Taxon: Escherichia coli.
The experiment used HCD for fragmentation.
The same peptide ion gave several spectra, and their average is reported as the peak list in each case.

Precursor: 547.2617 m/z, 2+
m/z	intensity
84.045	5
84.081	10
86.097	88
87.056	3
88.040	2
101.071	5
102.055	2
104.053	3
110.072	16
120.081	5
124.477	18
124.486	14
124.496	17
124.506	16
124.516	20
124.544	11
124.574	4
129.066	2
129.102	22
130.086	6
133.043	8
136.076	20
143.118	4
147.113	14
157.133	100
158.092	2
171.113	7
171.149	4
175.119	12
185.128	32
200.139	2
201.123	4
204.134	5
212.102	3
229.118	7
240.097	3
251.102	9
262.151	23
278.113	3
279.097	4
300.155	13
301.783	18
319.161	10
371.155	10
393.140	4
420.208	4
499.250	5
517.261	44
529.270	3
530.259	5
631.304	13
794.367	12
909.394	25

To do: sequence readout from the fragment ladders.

With m/z 547.2617 and charge 2+, the precursor has a neutral mass of 1092.509 Da.

y ladder from the C-terminus, baseline water + proton = 19.018:
y1 147.113: +128.095 = K
y3 319.161: +172.048 = a gap, perhaps D + G
y4 420.208: +101.047 = T
y5 517.261: +97.053 = P
y6 631.304: +114.043 = N
y7 794.367: +163.063 = Y
y8 909.394: +115.027 = D
Final y -> MH+: 184.12 = a gap, perhaps A + L/I

b series, N-terminal residue first, counted from a proton (1.007):
b2 185.128: +184.121 = a gap, perhaps A + L/I
b3 300.155: +115.027 = D

These singly charged ions give only part of the sequence: {184.121}DYNPT{172.048}K.

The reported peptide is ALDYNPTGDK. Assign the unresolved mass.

Gap 184.121 -> AL (184.121)
Gap 172.048 -> GD (172.048)
The peptide's calculated mass is 1092.509 Da.

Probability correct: 0.99
Annotated peaks: 147.113: y1 | 319.161: y3 | 420.208: y4 | 517.261: y5 | 631.304: y6 | 794.367: y7 | 909.394: y8 | 185.128: b2 | 300.155: b3 | 129.102: y1-H2O | 130.086: y1-NH3 | 499.250: y5-H2O | 157.133: a2 | 201.123: internal LD-CO | 212.102: internal NP | 229.118: internal LD | 251.102: internal DY-CO | 278.113: internal YN | 279.097: internal DY | 371.155: internal PTGD | 393.140: internal DYN | 84.081: Imm-K-NH3 | 86.097: Imm-L/I | 87.056: Imm-N | 88.040: Imm-D | 136.076: Imm-Y